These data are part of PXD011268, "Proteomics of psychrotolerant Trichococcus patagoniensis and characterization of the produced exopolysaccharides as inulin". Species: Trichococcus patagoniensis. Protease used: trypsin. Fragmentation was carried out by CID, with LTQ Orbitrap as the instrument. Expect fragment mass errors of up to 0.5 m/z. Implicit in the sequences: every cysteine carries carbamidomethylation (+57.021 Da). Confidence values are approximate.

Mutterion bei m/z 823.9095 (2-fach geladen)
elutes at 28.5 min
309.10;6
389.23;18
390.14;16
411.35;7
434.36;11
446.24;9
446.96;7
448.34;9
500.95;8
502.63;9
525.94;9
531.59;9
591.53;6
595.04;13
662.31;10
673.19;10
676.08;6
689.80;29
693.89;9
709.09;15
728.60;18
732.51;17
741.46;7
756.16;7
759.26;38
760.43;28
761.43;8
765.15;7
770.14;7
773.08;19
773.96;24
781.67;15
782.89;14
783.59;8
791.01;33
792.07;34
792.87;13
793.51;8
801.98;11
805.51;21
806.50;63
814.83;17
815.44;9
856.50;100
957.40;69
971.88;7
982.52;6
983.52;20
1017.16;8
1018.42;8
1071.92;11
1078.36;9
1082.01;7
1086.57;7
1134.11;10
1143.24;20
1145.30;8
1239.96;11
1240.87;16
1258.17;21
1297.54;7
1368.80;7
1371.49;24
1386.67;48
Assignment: LM(ox)ENGETPEQILTR
Conf.: 0.99
Could also be: none close
PTMs: oxidation on M2
Bond coverage: 10 of 13
Protein: 33 kDa chaperonin (hslO, A0A2T5IPB4)
Taxon: Trichococcus patagoniensis
Peak identities:
y_3	389.23
b_6-NH3	673.19
y_12^2	693.89
y_6-H2O	741.46
y_6	759.26
b_7-H2O	773.08
b_7	791.01
prec-H2O^2	814.83
y_7	856.50
y_8	957.40
b_9	1017.16
y_9	1086.57
y_10	1143.24
b_10	1145.30
b_12	1371.49
y_12	1386.67